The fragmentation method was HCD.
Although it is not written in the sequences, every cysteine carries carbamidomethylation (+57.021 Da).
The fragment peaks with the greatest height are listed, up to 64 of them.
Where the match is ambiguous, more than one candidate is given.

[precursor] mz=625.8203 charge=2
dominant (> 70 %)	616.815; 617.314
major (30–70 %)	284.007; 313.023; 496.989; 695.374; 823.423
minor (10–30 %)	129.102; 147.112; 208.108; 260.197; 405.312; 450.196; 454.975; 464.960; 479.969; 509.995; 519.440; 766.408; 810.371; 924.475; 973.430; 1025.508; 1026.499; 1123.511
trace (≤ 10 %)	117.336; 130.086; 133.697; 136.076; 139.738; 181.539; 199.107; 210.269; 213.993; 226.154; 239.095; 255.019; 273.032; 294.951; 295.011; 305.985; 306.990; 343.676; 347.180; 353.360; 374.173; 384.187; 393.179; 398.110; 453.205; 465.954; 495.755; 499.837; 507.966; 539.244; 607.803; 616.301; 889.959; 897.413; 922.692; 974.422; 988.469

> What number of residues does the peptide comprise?
The peptide has 13 residues.

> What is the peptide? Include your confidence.
QPTTGAASGGYIK
Match probability: 99%

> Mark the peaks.
y1-18 129.102, y1-17 130.086, immonium Y 136.076, y1 147.112, int PT 199.107, b2-18 208.108, y2 260.197, b6-17 539.244, precursor-18^2+ 616.815, precursor-17^2+ 617.314, y7 695.374, y8 766.408, b10-18 810.371, y9 823.423, y10 924.475, b11-18 973.430, b11-17 974.422, y11 1025.508

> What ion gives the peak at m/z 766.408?
The ion y8 accounts for m/z 766.408: the last 8 residues (AASGGYIK), charge 1+.

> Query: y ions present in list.
y1, y2, y7, y8, y9, y10 and y11.